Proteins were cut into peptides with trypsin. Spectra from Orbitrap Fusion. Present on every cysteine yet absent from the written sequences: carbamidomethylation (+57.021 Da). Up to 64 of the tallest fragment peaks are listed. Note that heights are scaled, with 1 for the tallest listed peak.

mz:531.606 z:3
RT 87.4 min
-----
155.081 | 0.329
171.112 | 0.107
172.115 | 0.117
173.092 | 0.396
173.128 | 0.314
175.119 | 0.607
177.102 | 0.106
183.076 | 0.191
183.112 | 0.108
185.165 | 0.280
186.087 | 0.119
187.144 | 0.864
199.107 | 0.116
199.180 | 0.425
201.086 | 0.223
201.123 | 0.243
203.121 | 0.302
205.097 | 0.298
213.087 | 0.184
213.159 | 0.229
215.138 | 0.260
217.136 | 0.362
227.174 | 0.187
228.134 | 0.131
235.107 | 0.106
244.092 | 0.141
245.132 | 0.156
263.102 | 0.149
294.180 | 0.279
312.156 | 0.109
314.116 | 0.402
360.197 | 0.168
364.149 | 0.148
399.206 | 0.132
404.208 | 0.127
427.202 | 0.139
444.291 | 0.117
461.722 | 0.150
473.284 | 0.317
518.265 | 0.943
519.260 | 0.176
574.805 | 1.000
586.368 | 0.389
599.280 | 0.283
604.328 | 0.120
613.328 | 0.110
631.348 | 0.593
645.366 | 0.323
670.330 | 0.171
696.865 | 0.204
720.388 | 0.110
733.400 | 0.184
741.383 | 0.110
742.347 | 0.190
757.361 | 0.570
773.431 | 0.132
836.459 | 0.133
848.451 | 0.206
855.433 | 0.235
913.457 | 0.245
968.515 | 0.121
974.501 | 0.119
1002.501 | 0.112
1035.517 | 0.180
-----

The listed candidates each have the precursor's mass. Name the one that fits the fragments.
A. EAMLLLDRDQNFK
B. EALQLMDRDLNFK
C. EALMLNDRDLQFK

EAMLLLDRDQNFK, choice A. The number of matched b and y ions is 9 for A, 3 for B and 6 for C.

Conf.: firm, 99%
Ions assigned: a2 173.092; b2-H2O 183.076; b2 201.086; y2 294.180; b3-H2O 314.116; y6^2 404.208; b4-H2O 427.202; y7^2 461.722; y8^2 518.265; y4-NH3 519.260; y9^2 574.805; y10^2 631.348; y11^2 696.865; y8 1035.517